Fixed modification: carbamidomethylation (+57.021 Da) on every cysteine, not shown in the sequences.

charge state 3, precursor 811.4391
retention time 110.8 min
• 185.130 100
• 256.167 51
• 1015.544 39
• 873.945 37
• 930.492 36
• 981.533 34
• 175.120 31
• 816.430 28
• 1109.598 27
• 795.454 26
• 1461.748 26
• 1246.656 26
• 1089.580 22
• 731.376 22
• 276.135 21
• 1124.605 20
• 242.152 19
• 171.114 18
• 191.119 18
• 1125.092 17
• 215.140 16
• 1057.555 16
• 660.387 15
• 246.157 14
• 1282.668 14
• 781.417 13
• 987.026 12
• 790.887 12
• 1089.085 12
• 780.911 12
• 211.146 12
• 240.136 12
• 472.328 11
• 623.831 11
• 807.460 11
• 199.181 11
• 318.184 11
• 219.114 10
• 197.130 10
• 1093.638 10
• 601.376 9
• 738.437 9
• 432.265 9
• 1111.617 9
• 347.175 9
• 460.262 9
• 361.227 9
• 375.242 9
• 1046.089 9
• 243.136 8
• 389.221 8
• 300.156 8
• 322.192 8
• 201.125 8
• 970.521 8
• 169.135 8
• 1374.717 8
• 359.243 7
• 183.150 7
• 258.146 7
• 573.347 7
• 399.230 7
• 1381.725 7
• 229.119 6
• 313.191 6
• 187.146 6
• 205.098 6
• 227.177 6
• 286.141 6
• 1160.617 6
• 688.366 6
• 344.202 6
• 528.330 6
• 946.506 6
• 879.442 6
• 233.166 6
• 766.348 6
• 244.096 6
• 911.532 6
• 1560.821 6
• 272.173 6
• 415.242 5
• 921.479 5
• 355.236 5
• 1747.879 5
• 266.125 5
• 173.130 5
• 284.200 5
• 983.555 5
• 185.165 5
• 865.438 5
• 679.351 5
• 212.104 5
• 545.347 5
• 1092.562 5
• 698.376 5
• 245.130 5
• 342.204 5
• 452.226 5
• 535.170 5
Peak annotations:
ion	m/z
y(1) +R	175.120
y(2) +A	246.157
y(3) +I	359.243
y(4) +L	472.328
y(5) +E	601.376
y(6) +H	738.437
y(7) +G	795.454
y(8) +W	981.533
y(9) +Q	1109.598
y(10) +H	1246.656
y(10) 2+	623.831
y(11) +Q	1374.717
y(12) +S	1461.748
y(12) 2+	731.376
y(13) +V	1560.821
y(13) 2+	780.911
y(14) 2+ +A	816.430
y(15) 2+ +D	873.945
y(16) 2+ +L	930.492
y(17) 2+ +L	987.026
y(18) 2+ +G	1015.544
y(19) 2+ +F	1089.085
y(20) 2+ +A	1124.605
b(2) +LA	185.130
b(3) +A	256.167
b(5) +FG	460.262
b(6) +L	573.347
y(7)-H2O 2+	389.221
y(9)-NH3	1092.562
y(11)-NH3 2+	679.351
y(15)-NH3 2+	865.438
y(16)-H2O 2+	921.479
a(5)	432.265
a(6)	545.347
internal GL	171.114
internal AF-CO	191.119
internal LL-CO	199.181
internal LD-CO	201.125
internal FG	205.098
internal EL-CO	215.140
internal AF	219.114
internal LL	227.177
internal LD	229.119
internal AVS-H2O	240.136
internal EL	243.136
internal AVS	258.146
internal AFG	276.135
internal GLL	284.200
internal DAV	286.141
internal LDA	300.156
internal FGL	318.184
internal LLD	342.204
internal AAFG	347.175
internal GLLD	399.230
internal VSQH	452.226
y(13) 2+ isotope	781.417
y(19) 2+ isotope	1089.580
Top candidate: LAAFGLLDAVSQHQWGHELIAR
Conf.: near certain, 99%
Modifications: none
Calculated monoisotopic mass: 2431.2761 Da
Backbone bonds with an ion: 20 of 21
Protein match: 26S proteasome non-ATPase regulatory subunit 5 (A0A8R2APU6)
Neutral mass: 2431.295 Da
Stretches of unproven order: L1-A2

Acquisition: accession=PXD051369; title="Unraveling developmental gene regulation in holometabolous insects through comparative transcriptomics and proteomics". The sample originates from Bombyx mori. Recorded for this sample: material: whole animal; time: egg, freshly laid (white); stage: egg. The protease used was trypsin. Acquisition details: instrument Orbitrap Exploris 480, fragmentation HCD.